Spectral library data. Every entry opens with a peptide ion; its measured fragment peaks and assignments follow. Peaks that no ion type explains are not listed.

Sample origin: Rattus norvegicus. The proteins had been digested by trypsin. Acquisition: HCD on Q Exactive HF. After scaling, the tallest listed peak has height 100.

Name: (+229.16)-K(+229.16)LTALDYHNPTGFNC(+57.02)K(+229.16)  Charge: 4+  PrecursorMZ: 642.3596
1263.793 / 6 [b7]; 1100.714 / 7 [b6]
1087.569 / 8 [b15-NH3 2+]; 1052.537 / 35 [y7]
955.503 / 10 [y6]; 854.438 / 32 [y5]
797.427 / 10 [y4]; 757.941 / 22 [b9 2+]
700.924 / 13 [b8 2+]; 650.348 / 41 [y3]
632.390 / 55 [b7 2+]; 583.800 / 14 [y8 2+]
575.288 / 7 [y8-NH3 2+]; 550.859 / 100 [b6 2+]
536.307 / 15 [y2]; 526.775 / 29 [y7 2+]
505.630 / 38 [b9 3+]; 467.619 / 10 [b8 3+]
415.176 / 7 [internal-YHN]; 376.276 / 68 [y1]
325.676 / 21 [y3 2+]; 230.171 / 44 [tag ion]
136.076 / 11 [immonium Y]; 120.081 / 81 [immonium F]
110.072 / 79 [immonium H]
Confidence: 0.99